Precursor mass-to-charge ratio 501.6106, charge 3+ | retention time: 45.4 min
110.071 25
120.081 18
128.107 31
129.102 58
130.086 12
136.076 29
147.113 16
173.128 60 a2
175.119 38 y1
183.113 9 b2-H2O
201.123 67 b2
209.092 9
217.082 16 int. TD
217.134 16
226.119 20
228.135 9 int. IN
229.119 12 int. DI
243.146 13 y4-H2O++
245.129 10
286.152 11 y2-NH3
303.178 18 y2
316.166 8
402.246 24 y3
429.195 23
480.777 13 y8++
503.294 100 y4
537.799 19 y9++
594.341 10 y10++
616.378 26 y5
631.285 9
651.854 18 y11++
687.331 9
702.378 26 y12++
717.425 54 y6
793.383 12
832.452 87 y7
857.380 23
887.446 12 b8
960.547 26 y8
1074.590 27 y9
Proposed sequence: VTDINKDTITVQR
Match confidence: 99%
Explained intensity: 68% | Bonds covered: 12 of 12 | Observed mass: 1501.810 Da | Order not fixed by the main ion series: none

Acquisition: The proteins underwent trypsin digestion. Acquisition: HCD on Orbitrap Exploris 480.